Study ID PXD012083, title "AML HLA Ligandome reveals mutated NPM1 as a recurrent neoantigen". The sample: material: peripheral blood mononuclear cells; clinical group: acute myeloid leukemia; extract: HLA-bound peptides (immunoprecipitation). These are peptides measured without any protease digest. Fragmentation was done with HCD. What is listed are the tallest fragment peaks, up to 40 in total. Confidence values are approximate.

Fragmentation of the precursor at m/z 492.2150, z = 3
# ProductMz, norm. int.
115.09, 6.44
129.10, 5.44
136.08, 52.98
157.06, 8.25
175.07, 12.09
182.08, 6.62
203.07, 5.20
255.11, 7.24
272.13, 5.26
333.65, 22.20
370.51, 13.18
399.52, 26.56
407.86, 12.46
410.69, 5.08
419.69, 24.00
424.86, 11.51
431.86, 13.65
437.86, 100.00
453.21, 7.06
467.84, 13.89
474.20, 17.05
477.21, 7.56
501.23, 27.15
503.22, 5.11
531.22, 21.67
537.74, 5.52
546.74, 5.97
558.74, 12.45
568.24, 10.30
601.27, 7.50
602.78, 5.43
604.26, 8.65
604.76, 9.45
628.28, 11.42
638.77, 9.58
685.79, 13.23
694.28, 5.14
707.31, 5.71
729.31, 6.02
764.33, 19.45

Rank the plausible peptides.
{"SDRDGYGRDRDY": "firm, 99%"}

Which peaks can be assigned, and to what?
182.08 is y1; 453.21 is y3; 568.24 is y4; 501.23 is y8²⁺; 558.74 is y9²⁺; 424.86 is y10³⁺; 203.07 is b2; 474.20 is b4; 531.22 is b5; 694.28 is b6; 707.31 is y5-NH3; 764.33 is y6-NH3; 628.28 is y10-NH3²⁺; 685.79 is y11-NH3²⁺; 638.77 is b11-NH3²⁺; 175.07 is a2; 503.22 is a5; 272.13 is internal DR; 136.08 is Y immonium